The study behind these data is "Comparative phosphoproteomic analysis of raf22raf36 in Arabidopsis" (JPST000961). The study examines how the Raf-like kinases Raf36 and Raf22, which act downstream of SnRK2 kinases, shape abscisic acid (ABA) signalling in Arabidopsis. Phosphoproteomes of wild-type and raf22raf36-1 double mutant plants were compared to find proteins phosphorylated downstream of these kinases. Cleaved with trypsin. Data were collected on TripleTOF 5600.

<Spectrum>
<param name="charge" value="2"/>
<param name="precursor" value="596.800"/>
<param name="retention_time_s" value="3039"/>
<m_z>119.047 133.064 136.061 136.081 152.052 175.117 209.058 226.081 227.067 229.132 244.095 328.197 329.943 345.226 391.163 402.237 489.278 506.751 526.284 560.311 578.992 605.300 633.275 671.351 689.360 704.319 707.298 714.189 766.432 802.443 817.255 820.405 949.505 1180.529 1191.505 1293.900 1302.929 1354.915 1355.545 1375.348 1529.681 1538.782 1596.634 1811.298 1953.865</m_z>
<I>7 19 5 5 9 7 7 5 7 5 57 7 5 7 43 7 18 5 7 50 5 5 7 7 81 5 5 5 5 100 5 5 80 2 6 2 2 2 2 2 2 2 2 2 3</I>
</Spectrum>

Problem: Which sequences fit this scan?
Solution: DQFLEASGVAR (99%)

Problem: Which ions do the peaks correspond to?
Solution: y8 = 802.44 | y7 = 689.36 | y9 = 949.51 | b2 = 244.10 | y6 = 560.31 | b3 = 391.16 | y5 = 489.28 | y7-H2O = 671.35 | y1 = 175.12 | b2-NH3 = 227.07 | y3-NH3 = 328.20 | y3 = 345.23 | b2-H2O = 226.08 | y2-NH3 = 229.13 | b6 = 704.32

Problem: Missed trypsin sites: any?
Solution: It has none.

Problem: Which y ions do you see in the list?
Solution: y1, y3, y5, y6, y7, y8 and y9.